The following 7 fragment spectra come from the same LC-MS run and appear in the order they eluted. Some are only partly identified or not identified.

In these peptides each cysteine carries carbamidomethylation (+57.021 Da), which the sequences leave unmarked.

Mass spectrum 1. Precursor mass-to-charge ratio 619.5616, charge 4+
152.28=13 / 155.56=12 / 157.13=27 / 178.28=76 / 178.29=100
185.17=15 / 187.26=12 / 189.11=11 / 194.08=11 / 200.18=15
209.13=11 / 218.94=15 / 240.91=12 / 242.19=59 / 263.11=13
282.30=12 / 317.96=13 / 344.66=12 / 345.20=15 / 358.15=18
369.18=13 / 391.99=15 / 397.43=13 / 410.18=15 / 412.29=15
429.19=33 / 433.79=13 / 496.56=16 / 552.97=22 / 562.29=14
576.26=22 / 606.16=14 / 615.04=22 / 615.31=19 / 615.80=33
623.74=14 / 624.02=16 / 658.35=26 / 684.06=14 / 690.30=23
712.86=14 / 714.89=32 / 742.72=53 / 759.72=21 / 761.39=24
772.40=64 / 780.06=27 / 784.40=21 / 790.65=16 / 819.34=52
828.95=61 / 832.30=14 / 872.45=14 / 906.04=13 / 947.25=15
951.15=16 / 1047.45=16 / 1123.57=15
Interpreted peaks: 658.35 -> y11^2; 714.89 -> y12^2; 772.40 -> y13^2; 828.95 -> y14^2; 552.97 -> y14^3; 780.06 -> y20^3; 358.15 -> b3; 429.19 -> b4; 576.26 -> b5; 690.30 -> b6; 819.34 -> b7; 410.18 -> b7^2; 1047.45 -> b9; 615.31 -> parent-17^4
Proposed peptides:
- HGYAFNELDLGKRE(me)PVTEEEK | very weak
- HGYAFNELDLGKREPVTE(me)EEK | very weak
- HGYAFNELDLGKREPVTEE(me)EK | very weak
- HGYAFNELDLGKREPVTEEE(me)K | very weak
Observed mass: 2474.217 Da

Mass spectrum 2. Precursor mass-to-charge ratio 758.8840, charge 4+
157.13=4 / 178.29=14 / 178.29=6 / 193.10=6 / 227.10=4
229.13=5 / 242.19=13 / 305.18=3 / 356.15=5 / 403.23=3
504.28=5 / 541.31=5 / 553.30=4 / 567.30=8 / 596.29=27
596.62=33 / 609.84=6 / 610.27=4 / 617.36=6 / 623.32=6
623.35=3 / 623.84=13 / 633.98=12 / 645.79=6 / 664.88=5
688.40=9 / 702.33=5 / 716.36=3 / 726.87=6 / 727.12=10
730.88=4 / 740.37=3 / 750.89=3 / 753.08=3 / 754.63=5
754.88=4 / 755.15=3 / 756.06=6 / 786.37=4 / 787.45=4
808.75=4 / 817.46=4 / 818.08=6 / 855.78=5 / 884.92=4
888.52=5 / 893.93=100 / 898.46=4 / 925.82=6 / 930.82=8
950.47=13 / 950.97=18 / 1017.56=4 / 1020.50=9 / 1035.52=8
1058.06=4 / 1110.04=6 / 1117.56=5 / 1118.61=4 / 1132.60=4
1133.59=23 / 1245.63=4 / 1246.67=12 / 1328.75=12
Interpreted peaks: 305.18 -> y3; 541.31 -> y5; 787.45 -> y7; 1245.63 -> y12; 623.32 -> y12^2; 716.36 -> y13^2; 893.93 -> y16^2; 596.29 -> y16^3; 950.47 -> y17^2; 633.98 -> y17^3; 1035.52 -> y19^2; 1020.50 -> b9; 1133.59 -> b10; 567.30 -> b10^2; 1246.67 -> b11; 623.84 -> b11^2; 623.35 -> y6-17; 884.92 -> y16-18^2; 754.63 -> parent-17^4; 227.10 -> PE internal; 356.15 -> PEE internal; 596.62 -> y16^3 M+1; 754.88 -> parent-17^4 M+1; 950.97 -> y17^2 M+1
Proposed peptides:
- VKN(deam)ELSQYGILPEEWGGESQFVHVSAK | weak
- VKNELSQ(deam)YGILPEEWGGESQFVHVSAK | very weak
Observed mass: 3031.507 Da

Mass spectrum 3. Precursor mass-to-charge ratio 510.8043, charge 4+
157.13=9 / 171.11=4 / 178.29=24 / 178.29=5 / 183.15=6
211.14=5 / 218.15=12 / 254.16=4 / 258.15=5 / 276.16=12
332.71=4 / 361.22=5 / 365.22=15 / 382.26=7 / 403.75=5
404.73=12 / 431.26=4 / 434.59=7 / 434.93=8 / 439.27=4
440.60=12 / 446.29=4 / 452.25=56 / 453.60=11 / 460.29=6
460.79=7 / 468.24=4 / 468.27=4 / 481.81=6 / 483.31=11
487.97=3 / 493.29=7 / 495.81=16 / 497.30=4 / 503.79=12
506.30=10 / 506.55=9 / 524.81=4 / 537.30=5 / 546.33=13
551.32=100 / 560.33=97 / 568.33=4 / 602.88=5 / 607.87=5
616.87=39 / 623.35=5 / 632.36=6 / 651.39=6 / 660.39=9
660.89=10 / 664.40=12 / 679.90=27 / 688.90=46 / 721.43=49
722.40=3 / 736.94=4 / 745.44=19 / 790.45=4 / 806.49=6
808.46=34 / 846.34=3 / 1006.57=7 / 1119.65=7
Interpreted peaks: no assignments
Proposed peptides: unidentified
Observed mass: 2039.188 Da

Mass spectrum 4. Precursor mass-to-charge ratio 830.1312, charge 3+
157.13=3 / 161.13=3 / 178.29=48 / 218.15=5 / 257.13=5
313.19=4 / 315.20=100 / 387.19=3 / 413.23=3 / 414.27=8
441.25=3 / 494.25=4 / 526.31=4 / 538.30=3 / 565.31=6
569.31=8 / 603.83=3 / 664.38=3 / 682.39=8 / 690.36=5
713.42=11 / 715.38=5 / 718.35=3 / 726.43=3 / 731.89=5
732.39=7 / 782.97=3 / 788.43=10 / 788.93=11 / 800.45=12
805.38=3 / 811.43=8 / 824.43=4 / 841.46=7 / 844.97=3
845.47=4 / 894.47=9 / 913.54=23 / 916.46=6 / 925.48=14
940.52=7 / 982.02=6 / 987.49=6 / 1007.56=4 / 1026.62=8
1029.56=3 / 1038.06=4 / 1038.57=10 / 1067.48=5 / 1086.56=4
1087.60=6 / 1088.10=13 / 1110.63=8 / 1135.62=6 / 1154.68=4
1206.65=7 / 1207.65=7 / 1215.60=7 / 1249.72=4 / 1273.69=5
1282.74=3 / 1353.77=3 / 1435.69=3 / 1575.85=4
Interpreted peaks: no assignments
Proposed peptides: no confident match
Observed mass: 2487.372 Da

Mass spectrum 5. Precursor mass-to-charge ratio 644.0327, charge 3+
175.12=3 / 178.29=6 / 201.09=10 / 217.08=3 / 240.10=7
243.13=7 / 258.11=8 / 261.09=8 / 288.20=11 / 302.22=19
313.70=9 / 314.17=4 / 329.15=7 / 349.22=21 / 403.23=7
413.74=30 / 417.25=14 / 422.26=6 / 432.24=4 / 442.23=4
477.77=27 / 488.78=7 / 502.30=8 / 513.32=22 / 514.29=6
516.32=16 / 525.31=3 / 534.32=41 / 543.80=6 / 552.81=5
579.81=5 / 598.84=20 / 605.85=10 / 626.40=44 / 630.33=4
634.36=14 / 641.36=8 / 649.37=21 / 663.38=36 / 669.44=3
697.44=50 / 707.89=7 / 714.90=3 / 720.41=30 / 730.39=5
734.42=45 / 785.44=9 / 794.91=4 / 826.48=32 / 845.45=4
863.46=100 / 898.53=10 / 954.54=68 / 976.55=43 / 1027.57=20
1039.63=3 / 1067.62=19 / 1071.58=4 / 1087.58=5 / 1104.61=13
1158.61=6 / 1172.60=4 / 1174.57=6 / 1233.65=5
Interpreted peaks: 175.12 -> y1; 288.20 -> y2; 417.25 -> y3; 516.32 -> y4; 663.38 -> y5; 734.42 -> y6; 863.46 -> y7; 432.24 -> y7^2; 976.55 -> y8; 488.78 -> y8^2; 1104.61 -> y9; 552.81 -> y9^2; 1233.65 -> y10; 513.32 -> b5; 626.40 -> b6; 313.70 -> b6^2; 697.44 -> b7; 349.22 -> b7^2; 826.48 -> b8; 413.74 -> b8^2; 954.54 -> b9; 477.77 -> b9^2; 1067.62 -> b10; 534.32 -> b10^2; 598.84 -> b11^2; 634.36 -> b12^2; 707.89 -> b13^2; 845.45 -> y7-18; 1087.58 -> y9-17; 543.80 -> y9-18^2; 525.31 -> b10-18^2; 669.44 -> a7; 1039.63 -> a10; 201.09 -> AE internal; 240.10 -> EQ-18 internal; 243.13 -> LE internal; 258.11 -> EQ internal; 314.17 -> LAE internal; 329.15 -> AEQ internal; 442.23 -> LAEQ internal
Proposed peptides:
- RAATILAEQLEAFVD(me)LR | moderate
- RAATILAEQLEAFVDLR(me) | very weak
Observed mass: 1929.076 Da

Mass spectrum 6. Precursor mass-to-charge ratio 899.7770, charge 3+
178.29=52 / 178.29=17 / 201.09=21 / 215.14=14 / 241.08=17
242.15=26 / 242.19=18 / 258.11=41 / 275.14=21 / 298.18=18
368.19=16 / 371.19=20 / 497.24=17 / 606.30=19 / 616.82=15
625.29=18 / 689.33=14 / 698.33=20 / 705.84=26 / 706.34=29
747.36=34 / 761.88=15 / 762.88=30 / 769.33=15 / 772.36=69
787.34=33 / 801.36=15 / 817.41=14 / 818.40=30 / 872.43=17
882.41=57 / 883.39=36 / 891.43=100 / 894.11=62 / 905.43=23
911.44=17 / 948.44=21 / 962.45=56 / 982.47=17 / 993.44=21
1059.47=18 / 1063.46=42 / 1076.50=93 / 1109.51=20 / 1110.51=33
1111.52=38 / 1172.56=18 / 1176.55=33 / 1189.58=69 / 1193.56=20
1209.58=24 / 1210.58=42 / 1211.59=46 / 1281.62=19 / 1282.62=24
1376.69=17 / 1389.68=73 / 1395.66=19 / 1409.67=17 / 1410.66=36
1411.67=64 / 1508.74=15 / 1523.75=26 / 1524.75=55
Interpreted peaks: no assignments
Proposed peptides: unassigned
Observed mass: 2696.309 Da

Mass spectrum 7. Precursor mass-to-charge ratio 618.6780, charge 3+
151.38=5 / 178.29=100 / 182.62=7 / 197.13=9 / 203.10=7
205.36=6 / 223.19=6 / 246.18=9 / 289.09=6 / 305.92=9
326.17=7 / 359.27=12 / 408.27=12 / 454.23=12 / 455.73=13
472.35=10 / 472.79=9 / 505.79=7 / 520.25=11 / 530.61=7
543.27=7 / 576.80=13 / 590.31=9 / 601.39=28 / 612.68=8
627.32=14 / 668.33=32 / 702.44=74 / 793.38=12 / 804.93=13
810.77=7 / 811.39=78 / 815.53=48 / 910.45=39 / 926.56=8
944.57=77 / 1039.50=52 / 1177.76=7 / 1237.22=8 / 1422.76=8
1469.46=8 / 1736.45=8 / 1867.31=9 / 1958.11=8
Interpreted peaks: 246.18 -> y2; 359.27 -> y3; 472.35 -> y4; 601.39 -> y5; 702.44 -> y6; 815.53 -> y7; 408.27 -> y7^2; 944.57 -> y8; 472.79 -> y8^2; 197.13 -> b2; 668.33 -> b7; 811.39 -> b8; 910.45 -> b9; 1039.50 -> b10; 926.56 -> y8-18; 793.38 -> b8-18; 612.68 -> parent-18^3; 326.17 -> PDI internal; 454.23 -> PDIGA internal
Proposed peptides:
- VPDIGADE(me)VEITEILVK | moderate
- VPD(me)IGADEVEITEILVK | very weak
- PVDIGADE(me)VEITEILVK | very weak
Observed mass: 1853.012 Da

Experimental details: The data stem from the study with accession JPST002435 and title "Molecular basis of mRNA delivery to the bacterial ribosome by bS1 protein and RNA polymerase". Sampled organism(s): Escherichia coli. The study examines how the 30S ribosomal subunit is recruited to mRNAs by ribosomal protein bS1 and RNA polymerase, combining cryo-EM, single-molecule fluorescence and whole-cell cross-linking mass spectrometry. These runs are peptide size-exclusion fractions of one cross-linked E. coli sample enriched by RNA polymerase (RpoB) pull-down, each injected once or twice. Experimental condition: fraction: peptide SEC fraction 7. Cleavage enzyme: trypsin. The fragmentation method was HCD, and the measurements were made on Orbitrap Fusion Lumos.